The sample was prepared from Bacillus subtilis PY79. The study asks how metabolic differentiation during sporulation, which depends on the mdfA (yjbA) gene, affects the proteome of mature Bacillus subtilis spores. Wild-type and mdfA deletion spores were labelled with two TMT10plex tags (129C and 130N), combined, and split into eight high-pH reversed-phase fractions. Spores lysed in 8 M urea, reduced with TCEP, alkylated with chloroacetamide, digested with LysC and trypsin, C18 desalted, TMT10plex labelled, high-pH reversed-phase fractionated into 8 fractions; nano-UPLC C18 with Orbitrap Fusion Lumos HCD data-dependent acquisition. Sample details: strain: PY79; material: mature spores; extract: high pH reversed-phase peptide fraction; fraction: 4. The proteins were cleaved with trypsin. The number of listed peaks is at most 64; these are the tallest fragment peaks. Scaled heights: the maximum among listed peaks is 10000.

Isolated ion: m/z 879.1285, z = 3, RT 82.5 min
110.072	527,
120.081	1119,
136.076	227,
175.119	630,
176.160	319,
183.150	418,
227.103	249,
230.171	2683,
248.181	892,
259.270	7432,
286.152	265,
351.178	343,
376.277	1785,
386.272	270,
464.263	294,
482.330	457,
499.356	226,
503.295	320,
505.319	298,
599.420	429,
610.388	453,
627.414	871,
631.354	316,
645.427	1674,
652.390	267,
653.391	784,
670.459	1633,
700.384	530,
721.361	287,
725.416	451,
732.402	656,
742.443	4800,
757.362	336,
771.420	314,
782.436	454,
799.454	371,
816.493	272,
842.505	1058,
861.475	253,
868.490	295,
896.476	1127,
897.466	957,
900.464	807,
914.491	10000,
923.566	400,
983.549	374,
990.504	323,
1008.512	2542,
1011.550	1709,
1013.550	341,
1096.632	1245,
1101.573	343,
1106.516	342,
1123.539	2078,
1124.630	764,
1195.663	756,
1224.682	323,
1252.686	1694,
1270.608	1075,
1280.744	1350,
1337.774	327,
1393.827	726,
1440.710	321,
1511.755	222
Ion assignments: Imm-F = 120.081; y1 = 175.119; intact tag = 230.171; y2-NH3 = 286.152; b1 = 386.272; b2-NH3 = 482.330; b2 = 499.356; y4 = 503.295; a3 = 599.420; b3-NH3 = 610.388; b3 = 627.414; y5 = 631.354; b4-NH3 = 725.416; y6 = 732.402; b4 = 742.443; b5-NH3 = 782.436; b6-H2O = 896.476; b6-NH3 = 897.466; b6 = 914.491; a7 = 983.549; y8-H2O = 990.504; y8 = 1008.512; b7 = 1011.550; a8 = 1096.632; y9-NH3 = 1106.516; y9 = 1123.539; b8 = 1124.630; b9 = 1195.663; b10 = 1252.686; y10 = 1270.608; y12 = 1440.710; y13 = 1511.755
Hits:
  [TMT6plex]-RIQN[Deamidated]GDPIAGLFDEFTQTVQR | 99%
Theoretical neutral mass: 2634.3605 Da | Cleavages seen: 16 of 20 | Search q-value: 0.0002 | Source protein: Probable spore germination lipoprotein YhcN (yhcN, P54598) | Residues: 163-183 | Organism: Bacillus subtilis | Order not fixed by the main ion series: G5-D6, E14-F15, T18-Q20